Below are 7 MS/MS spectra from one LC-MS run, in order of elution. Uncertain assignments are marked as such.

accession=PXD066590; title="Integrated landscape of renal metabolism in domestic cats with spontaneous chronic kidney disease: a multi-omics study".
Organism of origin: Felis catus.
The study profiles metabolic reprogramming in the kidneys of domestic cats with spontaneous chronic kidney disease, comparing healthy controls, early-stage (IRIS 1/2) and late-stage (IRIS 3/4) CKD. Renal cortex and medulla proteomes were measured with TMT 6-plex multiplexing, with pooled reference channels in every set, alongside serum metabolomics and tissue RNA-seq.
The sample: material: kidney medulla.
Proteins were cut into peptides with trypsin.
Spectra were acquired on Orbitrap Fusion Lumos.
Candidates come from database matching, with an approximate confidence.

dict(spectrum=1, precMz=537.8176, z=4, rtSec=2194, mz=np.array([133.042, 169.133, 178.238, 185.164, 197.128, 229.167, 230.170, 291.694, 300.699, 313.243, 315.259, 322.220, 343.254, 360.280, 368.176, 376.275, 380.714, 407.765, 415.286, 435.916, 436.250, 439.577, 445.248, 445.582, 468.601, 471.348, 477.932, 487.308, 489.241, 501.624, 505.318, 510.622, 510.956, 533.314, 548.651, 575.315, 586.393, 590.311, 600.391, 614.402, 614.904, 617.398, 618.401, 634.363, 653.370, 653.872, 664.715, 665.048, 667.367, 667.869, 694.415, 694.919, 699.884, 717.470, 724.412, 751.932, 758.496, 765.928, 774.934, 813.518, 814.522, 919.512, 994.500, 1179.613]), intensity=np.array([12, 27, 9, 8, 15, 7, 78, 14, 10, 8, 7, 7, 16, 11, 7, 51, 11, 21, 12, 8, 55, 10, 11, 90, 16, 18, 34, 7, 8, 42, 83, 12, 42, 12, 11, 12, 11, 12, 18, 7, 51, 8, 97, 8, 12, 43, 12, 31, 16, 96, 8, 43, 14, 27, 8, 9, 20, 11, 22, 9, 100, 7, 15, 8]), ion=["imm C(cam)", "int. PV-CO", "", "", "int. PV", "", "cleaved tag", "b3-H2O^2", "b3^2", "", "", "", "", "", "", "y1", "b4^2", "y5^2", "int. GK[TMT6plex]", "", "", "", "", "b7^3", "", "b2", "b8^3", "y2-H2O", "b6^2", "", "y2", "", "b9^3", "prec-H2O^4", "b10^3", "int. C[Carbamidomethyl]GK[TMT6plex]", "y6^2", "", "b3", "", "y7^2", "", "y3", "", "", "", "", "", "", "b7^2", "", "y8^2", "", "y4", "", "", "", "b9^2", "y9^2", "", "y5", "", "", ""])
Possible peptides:
#1 LK[TMT6plex]EC[Carbamidomethyl]C[Carbamidomethyl]GK[TMT6plex]PVLEK[TMT6plex], 99%

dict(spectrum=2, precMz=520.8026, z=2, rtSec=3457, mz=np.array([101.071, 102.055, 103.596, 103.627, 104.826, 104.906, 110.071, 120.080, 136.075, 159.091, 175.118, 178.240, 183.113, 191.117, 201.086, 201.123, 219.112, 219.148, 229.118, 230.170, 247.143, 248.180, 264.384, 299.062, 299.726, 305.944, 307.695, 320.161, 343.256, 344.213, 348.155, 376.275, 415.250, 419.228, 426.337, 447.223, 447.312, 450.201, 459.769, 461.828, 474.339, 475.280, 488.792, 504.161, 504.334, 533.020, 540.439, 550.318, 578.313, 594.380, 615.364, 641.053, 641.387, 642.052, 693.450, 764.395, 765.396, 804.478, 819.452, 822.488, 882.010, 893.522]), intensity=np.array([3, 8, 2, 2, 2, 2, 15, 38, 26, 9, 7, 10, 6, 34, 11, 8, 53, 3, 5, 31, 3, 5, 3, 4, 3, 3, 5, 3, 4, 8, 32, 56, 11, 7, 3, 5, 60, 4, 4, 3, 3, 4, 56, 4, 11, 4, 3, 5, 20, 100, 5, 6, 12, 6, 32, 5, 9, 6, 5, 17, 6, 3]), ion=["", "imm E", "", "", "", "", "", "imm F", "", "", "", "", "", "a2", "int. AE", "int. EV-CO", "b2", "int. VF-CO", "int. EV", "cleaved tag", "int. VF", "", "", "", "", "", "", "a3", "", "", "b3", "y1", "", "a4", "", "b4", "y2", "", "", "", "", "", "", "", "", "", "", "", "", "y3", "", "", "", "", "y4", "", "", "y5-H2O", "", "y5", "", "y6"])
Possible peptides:
#1 FAEVFAK[TMT6plex], 99%

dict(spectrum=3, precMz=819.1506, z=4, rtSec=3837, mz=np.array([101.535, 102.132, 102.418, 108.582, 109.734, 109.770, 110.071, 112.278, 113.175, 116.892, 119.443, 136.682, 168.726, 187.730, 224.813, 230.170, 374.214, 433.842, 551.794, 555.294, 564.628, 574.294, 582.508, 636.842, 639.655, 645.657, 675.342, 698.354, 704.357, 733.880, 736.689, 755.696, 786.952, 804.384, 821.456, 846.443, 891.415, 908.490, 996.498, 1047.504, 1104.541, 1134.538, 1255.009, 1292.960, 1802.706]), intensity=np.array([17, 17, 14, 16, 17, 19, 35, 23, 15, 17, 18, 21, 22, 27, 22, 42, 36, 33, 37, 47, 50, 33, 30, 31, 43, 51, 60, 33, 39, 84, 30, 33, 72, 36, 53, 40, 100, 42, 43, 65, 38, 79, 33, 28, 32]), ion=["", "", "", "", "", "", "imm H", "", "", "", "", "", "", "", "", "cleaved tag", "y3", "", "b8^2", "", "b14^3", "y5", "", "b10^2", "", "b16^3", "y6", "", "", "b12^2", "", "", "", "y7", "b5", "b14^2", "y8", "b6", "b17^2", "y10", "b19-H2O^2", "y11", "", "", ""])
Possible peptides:
#1 [TMT6plex]-SYIEVSHGLGHGPQQN[Deamidated]GFSGVSETAEAQR isolated at M+1, 80%
#2 [TMT6plex]-SYIEVSHGLGHGPQQ[Deamidated]NGFSGVSETAEAQR isolated at M+1, 10%

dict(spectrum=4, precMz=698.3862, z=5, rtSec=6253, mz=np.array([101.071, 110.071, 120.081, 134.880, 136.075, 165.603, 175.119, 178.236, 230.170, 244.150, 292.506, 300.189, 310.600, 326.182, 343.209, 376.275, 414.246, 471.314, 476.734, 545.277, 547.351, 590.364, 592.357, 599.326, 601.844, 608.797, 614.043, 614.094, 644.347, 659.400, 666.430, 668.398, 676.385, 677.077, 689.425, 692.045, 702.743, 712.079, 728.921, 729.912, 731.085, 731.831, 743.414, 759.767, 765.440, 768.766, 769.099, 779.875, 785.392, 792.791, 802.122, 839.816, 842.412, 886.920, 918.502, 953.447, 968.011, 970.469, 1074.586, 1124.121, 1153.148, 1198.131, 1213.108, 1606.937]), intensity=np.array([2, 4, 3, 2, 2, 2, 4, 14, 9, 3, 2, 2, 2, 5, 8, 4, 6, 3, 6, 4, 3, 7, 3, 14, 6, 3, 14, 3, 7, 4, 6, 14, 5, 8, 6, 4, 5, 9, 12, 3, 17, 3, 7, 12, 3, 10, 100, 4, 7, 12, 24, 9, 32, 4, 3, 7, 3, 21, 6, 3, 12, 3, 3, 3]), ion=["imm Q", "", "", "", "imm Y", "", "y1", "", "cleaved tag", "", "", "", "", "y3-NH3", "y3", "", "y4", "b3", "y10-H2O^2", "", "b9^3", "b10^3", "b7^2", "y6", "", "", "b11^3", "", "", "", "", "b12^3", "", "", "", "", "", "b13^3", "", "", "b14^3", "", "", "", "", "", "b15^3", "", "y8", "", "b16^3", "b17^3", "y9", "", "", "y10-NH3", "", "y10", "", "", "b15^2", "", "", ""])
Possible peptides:
#1 [TMT6plex]-AGIPK[TMT6plex]EEVK[TMT6plex]EAYMGNVLQGGEGQAPAR isolated at M+1, 99%

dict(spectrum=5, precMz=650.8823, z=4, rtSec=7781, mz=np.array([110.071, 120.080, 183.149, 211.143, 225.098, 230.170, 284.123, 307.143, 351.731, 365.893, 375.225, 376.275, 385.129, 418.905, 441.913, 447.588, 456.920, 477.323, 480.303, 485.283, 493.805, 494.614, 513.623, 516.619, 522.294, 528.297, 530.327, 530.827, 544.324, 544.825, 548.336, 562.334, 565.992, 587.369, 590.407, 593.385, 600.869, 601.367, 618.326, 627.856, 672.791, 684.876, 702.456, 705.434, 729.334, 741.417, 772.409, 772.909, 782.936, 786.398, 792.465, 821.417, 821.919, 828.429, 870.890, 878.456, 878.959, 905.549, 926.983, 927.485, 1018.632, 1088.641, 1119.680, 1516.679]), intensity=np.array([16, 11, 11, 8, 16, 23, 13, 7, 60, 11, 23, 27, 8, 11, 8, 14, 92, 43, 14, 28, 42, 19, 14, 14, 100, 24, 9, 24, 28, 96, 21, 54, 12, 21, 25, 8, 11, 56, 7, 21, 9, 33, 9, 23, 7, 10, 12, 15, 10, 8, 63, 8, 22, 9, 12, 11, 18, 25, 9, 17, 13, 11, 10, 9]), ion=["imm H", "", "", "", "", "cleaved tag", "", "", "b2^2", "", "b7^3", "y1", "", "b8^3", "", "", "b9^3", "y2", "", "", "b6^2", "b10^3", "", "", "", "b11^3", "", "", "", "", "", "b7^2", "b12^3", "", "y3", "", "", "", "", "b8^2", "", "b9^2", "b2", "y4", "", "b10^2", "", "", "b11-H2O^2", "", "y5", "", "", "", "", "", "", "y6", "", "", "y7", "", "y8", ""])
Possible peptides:
#1 [TMT6plex]-K[TMT6plex]N[Deamidated]GGLGHMNITLLSDLTK[TMT6plex], 99%

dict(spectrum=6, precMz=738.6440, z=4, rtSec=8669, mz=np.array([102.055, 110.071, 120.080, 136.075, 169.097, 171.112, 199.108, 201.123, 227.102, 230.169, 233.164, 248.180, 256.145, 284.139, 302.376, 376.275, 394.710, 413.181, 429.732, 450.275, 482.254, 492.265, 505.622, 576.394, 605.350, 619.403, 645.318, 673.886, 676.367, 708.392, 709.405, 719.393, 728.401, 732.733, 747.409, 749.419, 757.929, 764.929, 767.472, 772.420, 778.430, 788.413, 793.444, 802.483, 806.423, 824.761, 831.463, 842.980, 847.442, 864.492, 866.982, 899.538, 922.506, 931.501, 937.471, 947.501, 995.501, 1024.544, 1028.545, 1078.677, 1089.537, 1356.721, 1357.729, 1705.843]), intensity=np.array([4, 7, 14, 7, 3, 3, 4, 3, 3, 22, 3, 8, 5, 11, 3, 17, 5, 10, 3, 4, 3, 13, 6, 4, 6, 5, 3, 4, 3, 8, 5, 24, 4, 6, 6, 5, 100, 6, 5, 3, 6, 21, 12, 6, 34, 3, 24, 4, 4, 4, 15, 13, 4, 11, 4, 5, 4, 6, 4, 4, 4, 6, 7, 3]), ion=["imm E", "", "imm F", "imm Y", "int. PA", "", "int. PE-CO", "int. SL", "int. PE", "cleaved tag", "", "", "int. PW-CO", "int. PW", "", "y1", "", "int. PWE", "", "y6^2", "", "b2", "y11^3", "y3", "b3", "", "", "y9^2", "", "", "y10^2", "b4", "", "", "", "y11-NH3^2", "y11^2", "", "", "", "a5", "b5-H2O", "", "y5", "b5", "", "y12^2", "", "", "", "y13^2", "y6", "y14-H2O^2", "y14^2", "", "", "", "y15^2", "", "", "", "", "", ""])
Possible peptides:
#1 [TMT6plex]-FDLNSPWEAFPAYRQPPESLK[TMT6plex] isolated at M+1, 99%

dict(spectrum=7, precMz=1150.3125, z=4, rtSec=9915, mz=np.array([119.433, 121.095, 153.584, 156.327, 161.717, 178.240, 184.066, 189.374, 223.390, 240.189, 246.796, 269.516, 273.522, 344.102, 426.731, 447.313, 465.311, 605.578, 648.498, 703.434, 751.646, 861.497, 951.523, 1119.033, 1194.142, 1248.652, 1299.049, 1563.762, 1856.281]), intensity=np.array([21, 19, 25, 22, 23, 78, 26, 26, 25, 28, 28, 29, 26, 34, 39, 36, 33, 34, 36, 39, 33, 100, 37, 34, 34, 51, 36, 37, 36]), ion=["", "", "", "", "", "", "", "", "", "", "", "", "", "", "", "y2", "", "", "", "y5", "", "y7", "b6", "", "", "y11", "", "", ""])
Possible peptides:
#1 [TMT6plex]-NLTFM[Oxidation]VGGVEDEFAAAQELLGC[Carbamidomethyl]MGSNVVYC[Carbamidomethyl]GAVGTGQAAK[TMT6plex] isolated at M+2, 55%